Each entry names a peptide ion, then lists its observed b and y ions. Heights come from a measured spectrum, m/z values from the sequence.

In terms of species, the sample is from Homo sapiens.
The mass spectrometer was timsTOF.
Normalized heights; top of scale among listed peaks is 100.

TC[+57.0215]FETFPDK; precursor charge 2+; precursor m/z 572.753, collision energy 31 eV
262.086,30 (b2)
262.140,35 (y2)
359.193,28 (y3)
409.154,28 (b3)
506.261,25 (y4)
538.197,26 (b4)
607.309,31 (y5)
639.244,28 (b5)
736.351,17 (y6)
786.313,13 (b6)
883.365,15 (b7)
883.420,100 (y7)
1043.450,26 (y8)

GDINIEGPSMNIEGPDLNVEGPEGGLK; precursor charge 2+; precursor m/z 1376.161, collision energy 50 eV
400.183,92 (b4)
642.309,81 (b6)
657.357,43 (y7)
786.399,83 (y8)
999.511,59 (y10)
1324.674,45 (y13)
1370.626,100 (b13)

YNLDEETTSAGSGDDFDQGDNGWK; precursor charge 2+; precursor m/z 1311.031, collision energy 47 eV
506.225,39 (b4)
676.305,92 (y6)
919.390,100 (y8)
966.405,26 (b8)
1124.474,35 (b10)

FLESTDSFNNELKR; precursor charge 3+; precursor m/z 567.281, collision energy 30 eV
261.160,24 (b2)
303.214,16 (y2)
387.217,52 (y6++)
416.298,28 (y3)
460.751,18 (y7++)
477.234,19 (b4)
504.267,45 (y8++)
545.341,33 (y4)
561.781,54 (y9++)
578.282,100 (b5)
612.304,15 (y10++)
655.820,56 (y11++)
659.383,17 (y5)
720.342,70 (y12++)
773.426,24 (y6)
776.884,56 (y13++)
920.495,18 (y7)
1007.527,31 (y8)
1041.452,26 (b9)
1122.554,17 (y9)
1223.601,22 (y10)

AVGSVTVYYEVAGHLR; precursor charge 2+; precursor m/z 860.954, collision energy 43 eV
414.235,35 (b5)
425.262,17 (y3)
482.283,31 (y4)
515.282,58 (b6)
553.320,100 (y5)
614.351,23 (b7)
652.389,17 (y6)
777.414,30 (b8)
781.432,31 (y7)
944.495,11 (y8)
1069.520,15 (b10)
1107.558,34 (y9)
1206.627,25 (y10)
1307.674,31 (y11)
1406.743,15 (y12)
1550.796,40 (y14)

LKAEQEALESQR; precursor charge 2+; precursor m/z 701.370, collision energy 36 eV
519.252,74 (y4)
703.373,66 (y6)
832.416,68 (y7)
883.488,100 (b8)
960.474,48 (y8)
1089.517,84 (y9)
1099.563,85 (b10)
1160.554,78 (y10)

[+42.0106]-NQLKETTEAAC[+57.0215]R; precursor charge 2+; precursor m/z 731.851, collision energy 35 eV
406.187,100 (y3)
477.224,22 (y4)
526.298,42 (b4)
606.266,64 (y5)
655.341,21 (b5)
707.314,22 (y6)
756.389,30 (b6)
808.362,55 (y7)
937.404,37 (y8)